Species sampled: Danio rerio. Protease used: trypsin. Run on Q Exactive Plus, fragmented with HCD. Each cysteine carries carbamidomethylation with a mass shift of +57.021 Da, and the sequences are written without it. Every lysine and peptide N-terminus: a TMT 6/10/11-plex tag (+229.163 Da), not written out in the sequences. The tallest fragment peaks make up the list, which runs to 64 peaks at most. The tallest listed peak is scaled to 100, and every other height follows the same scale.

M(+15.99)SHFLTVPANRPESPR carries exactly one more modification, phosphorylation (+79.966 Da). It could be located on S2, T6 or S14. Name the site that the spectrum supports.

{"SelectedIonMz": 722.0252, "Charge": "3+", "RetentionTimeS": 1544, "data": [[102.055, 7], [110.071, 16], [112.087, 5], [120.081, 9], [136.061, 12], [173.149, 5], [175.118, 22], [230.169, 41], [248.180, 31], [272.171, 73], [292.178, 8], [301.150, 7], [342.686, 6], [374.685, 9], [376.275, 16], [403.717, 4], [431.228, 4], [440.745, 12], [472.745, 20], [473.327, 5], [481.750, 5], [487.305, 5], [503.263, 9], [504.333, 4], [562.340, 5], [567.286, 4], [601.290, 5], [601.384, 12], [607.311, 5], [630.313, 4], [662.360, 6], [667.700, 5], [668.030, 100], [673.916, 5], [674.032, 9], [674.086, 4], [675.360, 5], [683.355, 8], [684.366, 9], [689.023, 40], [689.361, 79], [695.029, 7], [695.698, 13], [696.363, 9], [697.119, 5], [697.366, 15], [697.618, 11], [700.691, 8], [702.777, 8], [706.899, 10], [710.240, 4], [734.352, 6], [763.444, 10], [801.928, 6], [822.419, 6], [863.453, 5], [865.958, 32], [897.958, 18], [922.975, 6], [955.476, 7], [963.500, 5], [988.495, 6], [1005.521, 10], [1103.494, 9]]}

On the basis of b(6) 2+ at 481.750, b(13) 2+ at 863.453 and y(9) at 1103.494, the site that fits is S14, not T6. What is seen for b(3) 2+ at 301.150, b(4) 2+ at 374.685 and y(9) at 1103.494 fits S14 and does not fit S2. With the modification at S14, the peptide reads M(+15.99)SHFLTVPANRPES(+79.97)PR.

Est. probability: 99%
Marked peaks: 175.118 y(1) | 272.171 y(2) | 1103.494 y(9) | 601.290 b(3) | 301.150 b(3) 2+ | 374.685 b(4) 2+ | 431.228 b(5) 2+ | 481.750 b(6) 2+ | 863.453 b(13) 2+ | 567.286 y(5)-H3PO4 | 1005.521 y(9)-H3PO4 | 503.263 y(9)-H3PO4 2+ | 801.928 y(14)-H3PO4 2+ | 684.366 b(4)-CH4SO | 472.745 b(6)-H2O 2+ | 897.958 b(14)-H3PO4 2+ | 689.361 prec-H3PO4 3+ | 700.691 prec-CH4SO 3+ | 102.055 imm E | 110.071 imm H | 112.087 imm R-NH3 | 120.081 imm F | 230.169 tag ion